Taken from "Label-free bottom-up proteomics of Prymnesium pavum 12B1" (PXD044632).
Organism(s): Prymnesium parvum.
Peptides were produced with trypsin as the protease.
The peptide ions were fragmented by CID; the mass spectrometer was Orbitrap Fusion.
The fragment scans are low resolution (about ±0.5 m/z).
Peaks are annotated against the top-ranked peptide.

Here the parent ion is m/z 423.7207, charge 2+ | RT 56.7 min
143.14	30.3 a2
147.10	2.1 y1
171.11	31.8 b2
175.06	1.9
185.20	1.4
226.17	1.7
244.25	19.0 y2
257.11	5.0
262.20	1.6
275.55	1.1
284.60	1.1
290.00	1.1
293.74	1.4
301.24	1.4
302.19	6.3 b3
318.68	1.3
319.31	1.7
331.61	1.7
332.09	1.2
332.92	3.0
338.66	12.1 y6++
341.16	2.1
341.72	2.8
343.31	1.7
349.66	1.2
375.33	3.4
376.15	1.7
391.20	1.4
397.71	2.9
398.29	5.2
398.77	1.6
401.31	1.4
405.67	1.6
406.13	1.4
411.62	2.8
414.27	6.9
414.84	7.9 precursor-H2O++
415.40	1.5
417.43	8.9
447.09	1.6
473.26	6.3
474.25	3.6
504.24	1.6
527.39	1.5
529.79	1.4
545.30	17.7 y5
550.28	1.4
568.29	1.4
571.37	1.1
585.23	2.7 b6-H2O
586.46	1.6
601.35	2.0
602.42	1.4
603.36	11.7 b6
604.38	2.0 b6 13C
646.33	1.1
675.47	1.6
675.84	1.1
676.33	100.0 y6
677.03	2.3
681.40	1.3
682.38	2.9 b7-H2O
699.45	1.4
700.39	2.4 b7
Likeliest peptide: GIMDSVPK
Assignment confidence: very high
Mods: none
Formula: C36H63N9O12S
Theoretical neutral mass: 845.4317 Da
Explained intensity: 70%
Bond coverage: 4 of 7
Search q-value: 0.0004
Protein match: PS II complex 12 kDa extrinsic protein (AB1Y20_000333, A0AB34K923)
Residues: 104-111